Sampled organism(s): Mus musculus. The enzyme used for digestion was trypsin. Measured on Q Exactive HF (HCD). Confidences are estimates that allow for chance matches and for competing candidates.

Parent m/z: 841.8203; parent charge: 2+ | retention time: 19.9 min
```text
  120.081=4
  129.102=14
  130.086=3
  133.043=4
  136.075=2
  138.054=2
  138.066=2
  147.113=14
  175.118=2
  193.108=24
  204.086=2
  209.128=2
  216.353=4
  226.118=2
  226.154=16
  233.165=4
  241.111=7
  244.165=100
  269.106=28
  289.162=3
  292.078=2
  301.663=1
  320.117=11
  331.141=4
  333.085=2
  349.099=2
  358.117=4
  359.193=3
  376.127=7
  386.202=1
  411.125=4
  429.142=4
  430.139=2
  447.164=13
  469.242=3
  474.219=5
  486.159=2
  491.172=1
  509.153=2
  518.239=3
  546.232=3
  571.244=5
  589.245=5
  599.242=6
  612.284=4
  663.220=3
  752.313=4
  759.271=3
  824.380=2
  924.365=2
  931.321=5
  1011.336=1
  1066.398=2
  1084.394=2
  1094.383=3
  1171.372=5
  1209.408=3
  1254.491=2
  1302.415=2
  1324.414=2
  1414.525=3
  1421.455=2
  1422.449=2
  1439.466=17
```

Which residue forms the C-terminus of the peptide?
Lysine [K].

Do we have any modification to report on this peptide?
Yes, as follows: carbamidomethylation on C3, carbamidomethylation on C6 and deamidation on N10.

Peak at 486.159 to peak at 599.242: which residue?
The distance between the peaks is 113.083, which fits the residue mass of leucine or isoleucine (L/I), 113.084.

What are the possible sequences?
HMC[Carbamidomethyl]GLC[Carbamidomethyl]GDYN[Deamidated]DDPK - almost certain, 99%

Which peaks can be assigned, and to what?
mz,ion
129.102,y1-18
130.086,y1-17
133.043,imm(C(cam))
136.075,imm(Y)
147.113,y1
226.154,y2-18
241.111,a2
244.165,y2
269.106,b2
292.078,MC[Carbamidomethyl] internal
331.141,C[Carbamidomethyl]GL internal
333.085,C[Carbamidomethyl]GD internal
349.099,MC[Carbamidomethyl]G internal
359.193,y3
411.125,b3-18
474.219,y4
486.159,b4
491.172,C[Carbamidomethyl]GLC[Carbamidomethyl] internal
509.153,DYN[Deamidated]D internal
571.244,a5
589.245,y5
599.242,b5
752.313,y6
759.271,b6
924.365,y8
931.321,b8
1084.394,y9
1094.383,b9
1209.408,b10
1254.491,y11
1414.525,y12
1421.455,b12-18
1422.449,b12-17
1439.466,b12

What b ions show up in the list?
b2, b4, b5, b6, b8, b9, b10 and b12.

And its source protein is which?
Mucin-2 (Fcgbpl1, E9PVG8), residues 967 to 980.